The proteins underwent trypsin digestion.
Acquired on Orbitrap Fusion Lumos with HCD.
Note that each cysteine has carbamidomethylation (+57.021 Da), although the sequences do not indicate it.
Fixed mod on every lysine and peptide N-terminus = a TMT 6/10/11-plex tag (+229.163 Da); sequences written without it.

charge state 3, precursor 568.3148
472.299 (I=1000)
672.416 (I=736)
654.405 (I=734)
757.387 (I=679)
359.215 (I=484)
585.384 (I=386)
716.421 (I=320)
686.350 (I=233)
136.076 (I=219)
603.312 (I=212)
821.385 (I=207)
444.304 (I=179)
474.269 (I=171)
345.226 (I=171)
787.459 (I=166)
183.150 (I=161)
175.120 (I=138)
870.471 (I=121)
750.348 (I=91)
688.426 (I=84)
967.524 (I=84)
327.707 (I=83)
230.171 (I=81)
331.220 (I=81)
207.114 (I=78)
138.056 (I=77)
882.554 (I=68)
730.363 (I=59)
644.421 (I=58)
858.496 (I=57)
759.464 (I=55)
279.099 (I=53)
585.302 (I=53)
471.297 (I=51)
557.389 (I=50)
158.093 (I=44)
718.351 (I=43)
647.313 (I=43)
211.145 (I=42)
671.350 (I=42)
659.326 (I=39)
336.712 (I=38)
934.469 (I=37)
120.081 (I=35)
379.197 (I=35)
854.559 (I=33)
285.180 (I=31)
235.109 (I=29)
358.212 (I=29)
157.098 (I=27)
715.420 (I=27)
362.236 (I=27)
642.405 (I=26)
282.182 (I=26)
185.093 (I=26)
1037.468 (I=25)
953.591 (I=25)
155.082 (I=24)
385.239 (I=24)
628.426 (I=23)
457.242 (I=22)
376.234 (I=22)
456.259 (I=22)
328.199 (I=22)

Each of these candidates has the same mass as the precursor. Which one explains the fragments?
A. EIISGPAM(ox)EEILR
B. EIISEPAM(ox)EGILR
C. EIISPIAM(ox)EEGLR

EIISPIAM(ox)EEGLR (C).

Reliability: firm
Assigned peaks: 472.299 = b2+ | 672.416 = b4+ | 654.405 = b4-H2O+ | 757.387 = y7-CH4SO+ | 359.215 = b1+ | 585.384 = b3+ | 686.350 = y6-CH4SO+ | 603.312 = y5+ | 821.385 = y7+ | 444.304 = a2+ | 474.269 = y4+ | 345.226 = y3+ | 183.150 = int PI-CO | 175.120 = y1+ | 870.471 = y8-CH4SO+ | 750.348 = y6+ | 967.524 = y9-CH4SO+ | 230.171 = whole tag | 331.220 = a1+ | 882.554 = b6+ | 644.421 = a4+ | 585.302 = y5-H2O+ | 557.389 = a3+ | 158.093 = y1-NH3+ | 211.145 = int PI | 934.469 = y8+ | 854.559 = a6+ | 157.098 = int SP-CO | 282.182 = int PIA | 185.093 = int SP | 953.591 = b7+ | 457.242 = y4-NH3+ | 456.259 = y4-H2O+ | 328.199 = y3-NH3+